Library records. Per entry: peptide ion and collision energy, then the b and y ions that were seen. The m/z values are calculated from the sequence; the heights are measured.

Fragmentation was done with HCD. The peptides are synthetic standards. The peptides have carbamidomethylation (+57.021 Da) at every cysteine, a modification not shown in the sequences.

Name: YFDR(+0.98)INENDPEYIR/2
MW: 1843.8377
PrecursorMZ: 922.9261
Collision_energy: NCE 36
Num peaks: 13
175.119 12 y1
288.203 6 y2
311.139 13 b2
426.166 15 b3
451.266 10 y3
580.309 1 y4
583.251 2 b4
677.362 100 y5
792.389 3 y6
906.432 7 y7
1035.474 6 y8
1149.517 23 y9
1262.601 10 y10

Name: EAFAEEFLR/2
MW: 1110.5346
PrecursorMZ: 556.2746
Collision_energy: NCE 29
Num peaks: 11
175.119 13 y1
201.087 38 b2
288.203 10 y2
348.155 11 b3
435.271 23 y3
456.235 15 y7++
564.314 62 y4
693.357 93 y5
764.394 100 y6
911.462 57 y7
982.499 3 y8

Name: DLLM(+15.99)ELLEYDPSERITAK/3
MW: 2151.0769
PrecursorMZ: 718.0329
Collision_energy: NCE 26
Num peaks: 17
147.113 3 y1
229.118 51 b2
342.202 25 b3
451.259 30 y8++
489.238 15 b4
508.772 5 y9++
590.304 31 y10++
618.280 5 b5
654.825 19 y11++
711.367 33 y12++
731.364 11 b6
767.909 80 y13++
832.430 69 y14++
901.510 18 y8
905.948 100 y15++
962.490 51 y16++
973.491 5 b8